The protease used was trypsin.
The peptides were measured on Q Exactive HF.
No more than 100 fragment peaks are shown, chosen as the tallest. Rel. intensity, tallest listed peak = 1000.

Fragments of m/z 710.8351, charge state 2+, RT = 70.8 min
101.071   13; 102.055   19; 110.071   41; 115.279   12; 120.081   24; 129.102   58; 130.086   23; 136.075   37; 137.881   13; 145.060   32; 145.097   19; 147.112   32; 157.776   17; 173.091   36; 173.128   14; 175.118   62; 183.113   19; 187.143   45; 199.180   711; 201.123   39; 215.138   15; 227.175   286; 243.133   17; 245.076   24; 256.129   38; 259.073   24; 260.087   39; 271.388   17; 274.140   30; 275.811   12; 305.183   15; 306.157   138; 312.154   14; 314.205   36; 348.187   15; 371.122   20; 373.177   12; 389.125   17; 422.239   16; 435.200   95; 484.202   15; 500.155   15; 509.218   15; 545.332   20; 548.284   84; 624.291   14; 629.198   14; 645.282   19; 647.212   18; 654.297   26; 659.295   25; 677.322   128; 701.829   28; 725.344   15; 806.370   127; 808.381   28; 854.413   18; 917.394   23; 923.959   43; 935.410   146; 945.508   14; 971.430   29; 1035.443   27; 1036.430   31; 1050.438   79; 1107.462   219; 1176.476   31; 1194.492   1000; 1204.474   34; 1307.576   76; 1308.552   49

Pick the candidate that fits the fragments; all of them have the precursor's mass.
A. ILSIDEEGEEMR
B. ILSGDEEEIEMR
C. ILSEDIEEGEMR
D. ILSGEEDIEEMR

Candidate B.

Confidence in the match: almost certain, 99%
Matched peaks:
102.055  imm E
145.060  SG internal
173.128  LS-CO internal
175.118  y1
183.113  LS-H2O internal
199.180  a2
201.123  LS internal
215.138  EI-CO internal
227.175  b2
243.133  EI internal
245.076  DE internal
260.087  SGD internal
306.157  y2
314.205  b3
435.200  y3
548.284  y4
645.282  y11-H2O^2
654.297  y11^2
677.322  y5
701.829  precursor-H2O^2
806.370  y6
917.394  y7-H2O
935.410  y7
1050.438  y8
1107.462  y9
1176.476  y10-H2O
1194.492  y10
1307.576  y11